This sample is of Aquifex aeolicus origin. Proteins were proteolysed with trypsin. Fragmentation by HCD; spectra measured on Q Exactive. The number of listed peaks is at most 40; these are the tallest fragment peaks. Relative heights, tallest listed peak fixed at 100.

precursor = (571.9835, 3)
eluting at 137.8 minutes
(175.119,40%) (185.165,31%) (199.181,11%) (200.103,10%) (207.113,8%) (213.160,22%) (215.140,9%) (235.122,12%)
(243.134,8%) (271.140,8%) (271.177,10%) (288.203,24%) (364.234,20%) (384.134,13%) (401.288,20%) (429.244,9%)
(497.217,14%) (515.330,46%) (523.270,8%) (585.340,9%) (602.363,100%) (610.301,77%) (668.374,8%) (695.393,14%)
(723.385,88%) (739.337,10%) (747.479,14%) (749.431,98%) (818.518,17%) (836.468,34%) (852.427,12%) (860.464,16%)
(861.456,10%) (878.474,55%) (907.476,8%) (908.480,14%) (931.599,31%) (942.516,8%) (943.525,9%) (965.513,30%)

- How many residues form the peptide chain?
  A total of 14 residues.

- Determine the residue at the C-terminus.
  It is arginine (R).

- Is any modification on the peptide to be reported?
  Negative.

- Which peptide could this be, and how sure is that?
  IIHMDLLEFSNIIR (confident)

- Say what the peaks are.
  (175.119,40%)[y(1)] (185.165,31%)[unassigned] (199.181,11%)[a(2)] (200.103,10%)[unassigned] (207.113,8%)[unassigned] (213.160,22%)[unassigned] (215.140,9%)[int. LE-CO] (235.122,12%)[unassigned]
(243.134,8%)[int. LE] (271.140,8%)[unassigned] (271.177,10%)[y(2)-NH3] (288.203,24%)[y(2)] (364.234,20%)[b(3)] (384.134,13%)[int. HMD] (401.288,20%)[y(3)] (429.244,9%)[unassigned]
(497.217,14%)[int. IHMD] (515.330,46%)[y(4)] (523.270,8%)[unassigned] (585.340,9%)[y(5)-NH3] (602.363,100%)[y(5)] (610.301,77%)[b(5)] (668.374,8%)[unassigned] (695.393,14%)[a(6)]
(723.385,88%)[b(6)] (739.337,10%)[unassigned] (747.479,14%)[unassigned] (749.431,98%)[y(6)] (818.518,17%)[unassigned] (836.468,34%)[b(7)] (852.427,12%)[unassigned] (860.464,16%)[y(7)-H2O]
(861.456,10%)[unassigned] (878.474,55%)[y(7)] (907.476,8%)[unassigned] (908.480,14%)[unassigned] (931.599,31%)[unassigned] (942.516,8%)[unassigned] (943.525,9%)[unassigned] (965.513,30%)[b(8)]

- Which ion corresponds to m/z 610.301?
  Peak m/z 610.301 -> b(5): the first 5 residues (IIHMD), charge 1+.

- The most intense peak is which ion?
  For m/z 602.363, the assignment is y(5): the last 5 residues (SNIIR), charge 1+.